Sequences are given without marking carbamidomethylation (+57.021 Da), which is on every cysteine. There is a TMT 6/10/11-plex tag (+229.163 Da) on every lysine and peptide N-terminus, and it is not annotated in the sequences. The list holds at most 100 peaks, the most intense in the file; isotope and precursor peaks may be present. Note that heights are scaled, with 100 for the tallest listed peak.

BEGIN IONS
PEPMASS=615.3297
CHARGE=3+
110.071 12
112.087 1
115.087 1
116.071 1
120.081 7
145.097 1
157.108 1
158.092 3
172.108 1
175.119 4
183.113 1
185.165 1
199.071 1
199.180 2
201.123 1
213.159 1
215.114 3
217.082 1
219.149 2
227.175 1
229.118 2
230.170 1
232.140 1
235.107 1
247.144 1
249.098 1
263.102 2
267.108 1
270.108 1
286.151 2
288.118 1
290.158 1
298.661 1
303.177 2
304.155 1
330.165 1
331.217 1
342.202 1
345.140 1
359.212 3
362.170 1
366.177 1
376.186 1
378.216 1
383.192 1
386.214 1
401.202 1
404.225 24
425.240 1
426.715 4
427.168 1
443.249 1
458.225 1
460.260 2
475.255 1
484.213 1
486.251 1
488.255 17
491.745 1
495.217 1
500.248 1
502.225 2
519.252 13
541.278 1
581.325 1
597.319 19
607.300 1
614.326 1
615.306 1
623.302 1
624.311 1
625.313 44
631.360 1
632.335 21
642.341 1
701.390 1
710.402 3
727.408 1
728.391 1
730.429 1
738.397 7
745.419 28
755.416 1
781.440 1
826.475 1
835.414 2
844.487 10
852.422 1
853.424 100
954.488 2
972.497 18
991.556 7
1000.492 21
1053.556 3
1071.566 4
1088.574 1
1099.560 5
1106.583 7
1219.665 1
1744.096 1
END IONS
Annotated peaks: 175.12 y1 +R | 232.14 y2 +G | 303.18 y3 +A | 404.23 y4 +T | 519.25 y5 +D | 632.34 y6 +I | 745.42 y7 +I | 844.49 y8 +V | 991.56 y9 +F | 1106.58 y10 +D | 1219.67 y11 +L | 359.21 b1 +E | 488.26 b2 +E | 625.31 b3 +H | 738.40 b4 +L | 853.42 b5 +D | 1000.49 b6 +F | 1099.56 b7 +V | 157.11 y1-18 | 158.09 y1-17 | 215.11 y2-17 | 286.15 y3-17 | 386.21 y4-18 | 502.23 y5-17 | 727.41 y7-18 | 728.39 y7-17 | 826.48 y8-18 | 1088.57 y10-18 | 607.30 b3-18 | 304.16 b3-18^2 | 835.41 b5-18 | 491.75 b6-18^2 | 541.28 b7-18^2 | 331.22 a1 | 460.26 a2 | 597.32 a3 | 710.40 a4 | 972.50 a6 | 1071.57 a7 | 185.17 internal VI-28 | 199.07 internal DT-18 | 199.18 internal II-28 | 201.12 internal LD-28 | 213.16 internal VI | 217.08 internal DT | 219.15 internal FV-28 | 227.18 internal II | 229.12 internal LD | 235.11 internal DF-28 | 247.14 internal FV | 249.10 internal EH-18 | 263.10 internal DF | 267.11 internal EH | 270.11 internal DTA-18 | 288.12 internal DTA | 330.17 internal IDT | 342.20 internal IID | 345.14 internal DTAG | 362.17 internal DFV | 366.18 internal HLD | 376.19 internal LDF | 401.20 internal IDTA | 443.25 internal IIDT | 475.26 internal LDFV | 495.22 internal EHLD | 110.07 imm(H) | 112.09 imm(R-17) | 120.08 imm(F) | 230.17 intact tag
Top candidate: EEHLDFVIIDTAGR
Confidence: 0.99
Molecular formula: C79[13C]4H131N20[15N]O26
Calculated monoisotopic mass: 1842.9679 Da
Explained intensity: 94%
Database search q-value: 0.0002
Order not shown by the fragments: none

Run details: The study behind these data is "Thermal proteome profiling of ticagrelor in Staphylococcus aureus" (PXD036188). The analysed material came from Staphylococcus aureus. Sample conditions: tmt mix: ticagrelor doses and temperatures (2D thermal proteome profiling). Protease used: trypsin. Tandem mass spectra were obtained on Q Exactive.